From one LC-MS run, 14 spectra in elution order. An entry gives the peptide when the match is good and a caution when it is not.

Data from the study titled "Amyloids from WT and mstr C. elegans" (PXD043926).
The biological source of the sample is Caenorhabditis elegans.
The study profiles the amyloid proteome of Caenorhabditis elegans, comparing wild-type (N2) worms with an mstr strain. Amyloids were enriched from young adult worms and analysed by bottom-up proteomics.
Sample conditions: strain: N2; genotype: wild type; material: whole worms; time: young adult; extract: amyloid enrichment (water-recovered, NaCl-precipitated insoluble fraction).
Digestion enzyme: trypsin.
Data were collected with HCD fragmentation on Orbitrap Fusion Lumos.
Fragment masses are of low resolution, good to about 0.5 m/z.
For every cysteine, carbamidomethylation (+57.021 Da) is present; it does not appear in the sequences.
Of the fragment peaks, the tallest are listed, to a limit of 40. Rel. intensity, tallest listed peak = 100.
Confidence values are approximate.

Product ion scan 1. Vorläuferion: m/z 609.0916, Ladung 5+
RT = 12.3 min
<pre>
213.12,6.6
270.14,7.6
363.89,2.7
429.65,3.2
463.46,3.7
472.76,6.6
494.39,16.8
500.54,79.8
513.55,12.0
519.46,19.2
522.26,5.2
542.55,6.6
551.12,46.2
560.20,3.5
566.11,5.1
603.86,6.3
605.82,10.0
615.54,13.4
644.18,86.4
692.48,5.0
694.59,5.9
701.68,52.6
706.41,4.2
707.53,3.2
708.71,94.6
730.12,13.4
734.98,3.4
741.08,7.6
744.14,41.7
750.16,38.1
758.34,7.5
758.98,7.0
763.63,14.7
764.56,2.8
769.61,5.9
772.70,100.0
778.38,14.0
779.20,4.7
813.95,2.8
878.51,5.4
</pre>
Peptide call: GGNRGPP[Oxidation]GPRGPP[Oxidation]GEAGPDGEGGRP[Oxidation]GQAGQTR - 30%
Annotation: 270.14: b6^2+, 519.46: y16^3+, 551.12: y11^2+, 605.82: p-18^5+, 615.54: b13^2+ or y12^2+, 644.18: b14^2+ or y13^2+, 701.68: y14^2+, 708.71: b15^2+, 744.14: b16^2+, 750.16: y15^2+, 763.63: b17-18^2+, 772.70: b17^2+, 778.38: y16^2+ or a9, 813.95: y17^2+

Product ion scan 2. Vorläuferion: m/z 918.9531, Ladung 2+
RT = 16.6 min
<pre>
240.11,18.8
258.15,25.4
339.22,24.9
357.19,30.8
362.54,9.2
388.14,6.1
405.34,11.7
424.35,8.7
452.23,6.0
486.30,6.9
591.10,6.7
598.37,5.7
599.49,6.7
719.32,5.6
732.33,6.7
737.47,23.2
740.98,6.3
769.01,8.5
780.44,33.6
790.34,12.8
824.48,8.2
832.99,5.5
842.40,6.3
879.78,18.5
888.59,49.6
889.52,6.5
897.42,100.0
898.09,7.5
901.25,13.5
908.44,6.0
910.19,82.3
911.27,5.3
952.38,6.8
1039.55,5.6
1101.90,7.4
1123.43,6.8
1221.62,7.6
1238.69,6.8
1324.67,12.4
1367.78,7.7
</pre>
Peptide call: EQVLEDQSKPYDSK[Carbamyl]K - 75% or EQVLEDQSK[Carbamyl]PYDSKK - 10%
Annotation for the leading candidate: 240.11: b2-18, 258.15: b2, 339.22: b3-18, 357.19: b3, 405.34: y3, 452.23: b4-18, 599.49: b5, 740.98: y12^2+, 780.44: y6, 790.34: y13^2+, 824.48: b7-18, 842.40: b7, 908.44: y7, 910.19: p-18^2+, 1039.55: b9-18, 1221.62: y10-17, 1238.69: y10, 1367.78: y11

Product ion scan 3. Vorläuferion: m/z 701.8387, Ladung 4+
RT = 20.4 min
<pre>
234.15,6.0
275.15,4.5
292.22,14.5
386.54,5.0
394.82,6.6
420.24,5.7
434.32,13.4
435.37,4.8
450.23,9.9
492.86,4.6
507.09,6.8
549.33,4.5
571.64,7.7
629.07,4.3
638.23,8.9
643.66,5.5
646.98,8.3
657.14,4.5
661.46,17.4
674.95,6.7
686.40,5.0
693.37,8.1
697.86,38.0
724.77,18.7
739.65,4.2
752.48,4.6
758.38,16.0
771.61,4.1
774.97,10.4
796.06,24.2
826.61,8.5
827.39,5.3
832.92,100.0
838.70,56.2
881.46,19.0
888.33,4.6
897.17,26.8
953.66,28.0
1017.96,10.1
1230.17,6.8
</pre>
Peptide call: YKQLTHQLEDAEERADQAEN[Deamidated]SLSK - 95%
Molecular formula: C117H186N34O46
Bonds covered: 14 of 23
Order not fixed by the main ion series: Y1-K2, E13-E19, S21-L22, S23-K24
Annotation: 234.15: y2, 292.22: b2, 386.54: b6^2+, 420.24: b3, 434.32: y4, 435.37: y4 iso1, 450.23: b7^2+ or y12^3+, 507.09: b8^2+, 549.33: y5, 571.64: b9^2+, 629.07: b10^2+, 661.46: y6-17, 674.95: y12^2+, 724.77: y19^3+, 739.65: y13^2+, 758.38: y20^3+, 771.61: b6, 774.97: y14^2+, 796.06: y21^3+, 838.70: y22^3+, 881.46: b7-18 or y23^3+, 897.17: y16^2+, 953.66: y17^2+, 1017.96: y18^2+

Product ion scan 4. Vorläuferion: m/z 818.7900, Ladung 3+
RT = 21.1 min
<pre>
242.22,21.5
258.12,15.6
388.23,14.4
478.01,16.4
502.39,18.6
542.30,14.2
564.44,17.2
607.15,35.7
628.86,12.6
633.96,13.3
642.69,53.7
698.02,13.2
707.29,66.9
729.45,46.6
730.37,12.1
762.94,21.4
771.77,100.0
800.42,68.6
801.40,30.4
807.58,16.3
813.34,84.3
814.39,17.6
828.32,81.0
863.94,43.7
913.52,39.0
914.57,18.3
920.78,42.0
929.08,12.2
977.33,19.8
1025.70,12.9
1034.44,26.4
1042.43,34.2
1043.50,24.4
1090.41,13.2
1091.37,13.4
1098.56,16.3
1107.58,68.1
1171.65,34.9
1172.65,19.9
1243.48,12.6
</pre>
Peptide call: unknown

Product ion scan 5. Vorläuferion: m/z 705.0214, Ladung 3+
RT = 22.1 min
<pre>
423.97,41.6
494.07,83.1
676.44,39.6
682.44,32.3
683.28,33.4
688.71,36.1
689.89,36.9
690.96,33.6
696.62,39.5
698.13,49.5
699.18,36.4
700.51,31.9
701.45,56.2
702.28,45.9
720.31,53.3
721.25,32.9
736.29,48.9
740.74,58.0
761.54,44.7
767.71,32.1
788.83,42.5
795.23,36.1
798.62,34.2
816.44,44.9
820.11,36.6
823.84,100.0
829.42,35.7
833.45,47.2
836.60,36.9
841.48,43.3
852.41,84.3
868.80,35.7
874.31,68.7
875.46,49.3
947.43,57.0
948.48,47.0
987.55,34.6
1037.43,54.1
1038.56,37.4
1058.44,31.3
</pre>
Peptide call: NQFRTNLYQNLETNTQK with an M+1 precursor - 90%
Molecular formula: C90H142N28O31
Bonds covered: 7 of 16
Order not fixed by the main ion series: N1-N6, L7-Y8, T13-N14, T15-K17
Annotation: 676.44: y11^2+, 720.31: y6, 761.54: b12^2+, 833.45: y7, 868.80: b14^2+, 947.43: y8, 1037.43: b8, 1038.56: b8 iso1

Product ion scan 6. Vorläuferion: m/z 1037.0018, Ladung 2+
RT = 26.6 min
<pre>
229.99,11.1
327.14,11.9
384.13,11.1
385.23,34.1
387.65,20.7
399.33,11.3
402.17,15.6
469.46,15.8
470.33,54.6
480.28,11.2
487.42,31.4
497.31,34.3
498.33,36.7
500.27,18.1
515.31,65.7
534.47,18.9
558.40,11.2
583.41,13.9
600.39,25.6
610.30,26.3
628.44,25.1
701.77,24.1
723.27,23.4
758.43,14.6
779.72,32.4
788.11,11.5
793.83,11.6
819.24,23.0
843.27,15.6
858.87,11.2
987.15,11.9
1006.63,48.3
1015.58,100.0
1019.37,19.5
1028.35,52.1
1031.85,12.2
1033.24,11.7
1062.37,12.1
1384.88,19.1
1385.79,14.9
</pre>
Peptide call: QTDGIIPSQAGWNK[Carbamyl]GDSQK - 30% or QTDGIIPSQAGWNKGDSQK[Carbamyl] - 10%
Annotation for the leading candidate: 229.99: b2, 327.14: b3-18, 384.13: b4-18, 385.23: b4-17, 402.17: b4, 487.42: a5, 497.31: b5-18, 498.33: b5-17, 515.31: b5, 534.47: y5, 558.40: y10-18^2+, 600.39: a6, 610.30: b6-18, 628.44: b6, 723.27: y13^2+, 779.72: y14^2+, 819.24: y7, 1028.35: p-18^2+, 1062.37: y9

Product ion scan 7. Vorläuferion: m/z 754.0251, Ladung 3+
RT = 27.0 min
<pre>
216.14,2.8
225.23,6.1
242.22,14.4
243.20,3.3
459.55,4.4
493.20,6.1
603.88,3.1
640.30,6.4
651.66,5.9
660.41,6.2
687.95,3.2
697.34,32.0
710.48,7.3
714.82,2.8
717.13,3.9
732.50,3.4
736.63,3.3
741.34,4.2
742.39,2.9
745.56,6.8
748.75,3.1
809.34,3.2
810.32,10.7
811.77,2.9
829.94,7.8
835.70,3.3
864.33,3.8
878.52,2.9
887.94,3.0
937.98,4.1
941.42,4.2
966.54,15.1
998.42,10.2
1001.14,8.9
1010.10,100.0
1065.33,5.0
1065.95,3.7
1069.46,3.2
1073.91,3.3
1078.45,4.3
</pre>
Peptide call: LQSGTN[Deamidated]RFASQAGMIGFGTCR - 90%
Molecular formula: C94H150N30O31S2
Bonds covered: 12 of 20
Order not fixed by the main ion series: T5-N6, R7-Q11, G18-R21
Annotation: 242.22: b2, 493.20: y4, 640.30: y5, 660.41: b13^2+, 697.34: y6, 741.34: b7-17, 810.32: y7, 829.94: y15^2+, 937.98: y17^2+, 941.42: y8, 966.54: y18^2+, 998.42: y9, 1001.14: y19-18^2+, 1010.10: y19^2+, 1069.46: y10, 1073.91: y20^2+

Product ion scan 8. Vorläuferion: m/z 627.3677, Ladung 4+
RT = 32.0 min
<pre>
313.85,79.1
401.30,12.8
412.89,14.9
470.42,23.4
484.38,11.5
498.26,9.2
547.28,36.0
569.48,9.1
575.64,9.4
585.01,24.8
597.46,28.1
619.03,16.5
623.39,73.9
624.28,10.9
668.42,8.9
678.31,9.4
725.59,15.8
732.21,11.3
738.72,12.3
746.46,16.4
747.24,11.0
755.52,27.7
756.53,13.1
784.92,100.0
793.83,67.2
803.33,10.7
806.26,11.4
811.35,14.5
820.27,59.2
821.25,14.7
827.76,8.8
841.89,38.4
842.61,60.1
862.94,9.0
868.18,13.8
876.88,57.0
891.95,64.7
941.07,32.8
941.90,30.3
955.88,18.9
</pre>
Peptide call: KGQGLIKVN[Deamidated]GRPLEFLEPQILR - 85%
Molecular formula: C114H192N32O31
Bonds covered: 12 of 21
Order not fixed by the main ion series: G2-L5, G10-R11, P12-E14, P18-Q19, I20-R22
Annotation: 313.85: y5^2+, 401.30: y3, 412.89: b8^2+, 470.42: b9^2+, 484.38: b5, 547.28: b15^3+, 569.48: a6, 585.01: b16^3+, 597.46: b6, 678.31: y11^2+, 725.59: b7, 746.46: b14^2+, 755.52: y6, 756.53: y6 iso1, 784.92: y13^2+, 793.83: y21^3+, 820.27: b15^2+, 841.89: y14^2+, 876.88: b16^2+, 891.95: y15^2+, 941.07: b17^2+, 955.88: y16^2+

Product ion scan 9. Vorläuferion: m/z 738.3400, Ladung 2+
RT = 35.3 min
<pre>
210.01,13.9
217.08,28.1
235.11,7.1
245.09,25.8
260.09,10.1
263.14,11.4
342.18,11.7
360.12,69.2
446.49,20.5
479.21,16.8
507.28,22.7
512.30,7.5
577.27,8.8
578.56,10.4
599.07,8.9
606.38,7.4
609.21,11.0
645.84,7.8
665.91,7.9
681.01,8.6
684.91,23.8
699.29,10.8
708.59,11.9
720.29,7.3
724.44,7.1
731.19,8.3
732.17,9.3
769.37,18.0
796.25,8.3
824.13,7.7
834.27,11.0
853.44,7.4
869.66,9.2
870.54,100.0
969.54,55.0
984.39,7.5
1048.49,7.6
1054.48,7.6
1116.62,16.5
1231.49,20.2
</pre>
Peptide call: DEDFVTCYSVLK - 99%
Molecular formula: C65H98N14O23S
Bonds covered: 9 of 11
Order not fixed by the main ion series: S9-V10, L11-K12
Annotation: 217.08: a2, 245.09: b2, 260.09: y2, 342.18: b3-18 or y3-17, 360.12: b3, 446.49: y4, 479.21: a4, 507.28: b4, 606.38: b5, 609.21: y5, 681.01: y11^2+, 769.37: y6, 853.44: y7-17, 870.54: y7, 969.54: y8, 1116.62: y9, 1231.49: y10

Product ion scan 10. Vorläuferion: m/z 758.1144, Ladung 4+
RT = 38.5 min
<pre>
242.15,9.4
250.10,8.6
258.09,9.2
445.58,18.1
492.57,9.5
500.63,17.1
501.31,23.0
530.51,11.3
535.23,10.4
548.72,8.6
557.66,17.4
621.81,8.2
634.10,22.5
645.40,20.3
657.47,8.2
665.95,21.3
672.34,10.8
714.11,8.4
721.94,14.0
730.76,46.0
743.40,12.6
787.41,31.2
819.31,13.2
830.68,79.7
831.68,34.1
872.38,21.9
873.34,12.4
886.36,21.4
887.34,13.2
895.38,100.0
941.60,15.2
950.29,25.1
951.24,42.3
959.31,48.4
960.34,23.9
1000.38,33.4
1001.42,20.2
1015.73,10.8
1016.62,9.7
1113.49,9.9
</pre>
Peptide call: NYQHEAEQLQESLEEEIEGKN[Deamidated]EILR - 90%
Molecular formula: C128H201N35O50
Bonds covered: 10 of 24
Order not fixed by the main ion series: N1-E5, E11-L13, E15-K20, E22-R25
Annotation: 250.10: a2, 530.51: y4, 557.66: b9^2+, 645.40: y5, 665.95: y11^2+, 672.34: b5, 730.76: y12^2+, 743.40: b6, 830.68: y14^2+ or y7, 872.38: b7, 873.34: b7 iso1, 895.38: y15^2+, 941.60: y8-18, 959.31: y16^2+ or y8, 1000.38: b8, 1001.42: b8 iso1, 1015.73: y17^2+, 1113.49: b9

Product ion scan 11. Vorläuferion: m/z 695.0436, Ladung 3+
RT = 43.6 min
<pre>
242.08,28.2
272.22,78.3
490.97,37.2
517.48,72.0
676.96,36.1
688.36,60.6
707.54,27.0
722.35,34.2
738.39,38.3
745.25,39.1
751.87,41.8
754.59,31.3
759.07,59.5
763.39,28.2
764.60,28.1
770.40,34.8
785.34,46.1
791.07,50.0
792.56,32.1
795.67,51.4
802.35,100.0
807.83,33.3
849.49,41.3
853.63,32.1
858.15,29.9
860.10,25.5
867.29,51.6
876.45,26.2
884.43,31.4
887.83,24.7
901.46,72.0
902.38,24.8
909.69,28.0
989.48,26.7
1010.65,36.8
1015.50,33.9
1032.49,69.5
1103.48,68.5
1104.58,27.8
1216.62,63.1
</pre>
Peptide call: AAVTNSPLIIAMVNK[Carbamyl]NMPR - 90%
Molecular formula: C89H155N27O26S2
Bonds covered: 10 of 18
Order not fixed by the main ion series: A1-V3, T4-S6, K15-M17, P18-R19
Annotation: 242.08: b3, 272.22: y2, 490.97: b10^2+, 688.36: y5, 722.35: y12^2+, 770.40: y13^2+, 802.35: y6, 901.46: y7, 902.38: y7 iso1, 1032.49: y8, 1103.48: y9, 1104.58: y9 iso1, 1216.62: y10

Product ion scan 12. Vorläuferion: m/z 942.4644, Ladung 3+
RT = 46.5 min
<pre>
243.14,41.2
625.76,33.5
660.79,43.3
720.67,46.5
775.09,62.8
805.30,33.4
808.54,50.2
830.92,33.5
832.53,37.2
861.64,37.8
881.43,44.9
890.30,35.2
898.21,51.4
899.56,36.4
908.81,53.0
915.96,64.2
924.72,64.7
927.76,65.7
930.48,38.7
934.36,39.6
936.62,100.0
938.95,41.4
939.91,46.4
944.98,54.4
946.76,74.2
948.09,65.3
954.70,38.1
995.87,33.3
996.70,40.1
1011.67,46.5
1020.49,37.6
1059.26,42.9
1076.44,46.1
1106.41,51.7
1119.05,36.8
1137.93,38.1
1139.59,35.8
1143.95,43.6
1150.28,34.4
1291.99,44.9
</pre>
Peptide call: LEIEKEELQHALDEAEAALEAEESK with an M+1 precursor - 45%
Annotation: 243.14: b2, 660.79: b11^2+, 775.09: b13^2+, 805.30: y7, 861.64: y23^3+, 939.91: b16^2+, 1076.44: y10, 1106.41: y20^2+, 1291.99: y23^2+

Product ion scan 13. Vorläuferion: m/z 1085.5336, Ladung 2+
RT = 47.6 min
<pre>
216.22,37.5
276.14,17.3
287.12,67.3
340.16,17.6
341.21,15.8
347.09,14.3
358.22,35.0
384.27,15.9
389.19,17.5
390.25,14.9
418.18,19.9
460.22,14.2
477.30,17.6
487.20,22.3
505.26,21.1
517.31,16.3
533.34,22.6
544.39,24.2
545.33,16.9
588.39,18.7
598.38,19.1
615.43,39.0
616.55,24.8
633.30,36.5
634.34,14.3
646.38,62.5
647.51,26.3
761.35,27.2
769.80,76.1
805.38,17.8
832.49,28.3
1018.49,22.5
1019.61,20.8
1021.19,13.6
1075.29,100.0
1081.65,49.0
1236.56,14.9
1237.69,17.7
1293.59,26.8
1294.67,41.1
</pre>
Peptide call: SQAAFGAPFGSMSVADLGSLTR - 99%
Molecular formula: C94H148N26O31S
Bonds covered: 15 of 21
Order not fixed by the main ion series: S1-Q2, P8-F9, S11-M12, S13-V14, G18-S19, T21-R22
Annotation: 216.22: b2, 276.14: y2, 287.12: b3, 340.16: b4-18, 358.22: b4, 389.19: y3, 477.30: a5, 487.20: b5-18, 505.26: b5, 533.34: y5, 544.39: b6-18, 615.43: b7-18, 633.30: b7, 634.34: b7 iso1, 646.38: y6, 761.35: y7, 769.80: y15^2+, 805.38: y16^2+, 832.49: y8, 1018.49: y10, 1236.56: y12, 1293.59: y13

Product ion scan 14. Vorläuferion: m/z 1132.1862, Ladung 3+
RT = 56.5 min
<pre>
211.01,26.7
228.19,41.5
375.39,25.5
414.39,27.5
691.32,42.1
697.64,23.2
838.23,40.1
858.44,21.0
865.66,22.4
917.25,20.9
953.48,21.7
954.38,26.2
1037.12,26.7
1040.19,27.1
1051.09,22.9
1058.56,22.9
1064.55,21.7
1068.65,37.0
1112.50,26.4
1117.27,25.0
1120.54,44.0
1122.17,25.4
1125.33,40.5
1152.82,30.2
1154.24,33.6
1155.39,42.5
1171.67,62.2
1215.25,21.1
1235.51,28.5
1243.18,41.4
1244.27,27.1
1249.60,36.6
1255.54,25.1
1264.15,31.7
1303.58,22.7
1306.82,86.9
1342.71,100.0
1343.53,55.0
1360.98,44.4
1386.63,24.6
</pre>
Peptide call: VQWFYNDQPLMESNWISTSNDFGCVSLR with an M+1 precursor - 75% or VQWFYN[Deamidated]DQPLMESNWISTSNDFGCVSLR - 10%
Annotation for the leading candidate: 211.01: b2-17, 228.19: b2, 375.39: y3, 414.39: b3, 691.32: y6, 838.23: y7 or b6, 953.48: y8 or b7, 1064.55: b8-17, 1120.54: b18^2+, 1154.24: y10, 1255.54: y11, 1342.71: y12, 1343.53: y12 iso1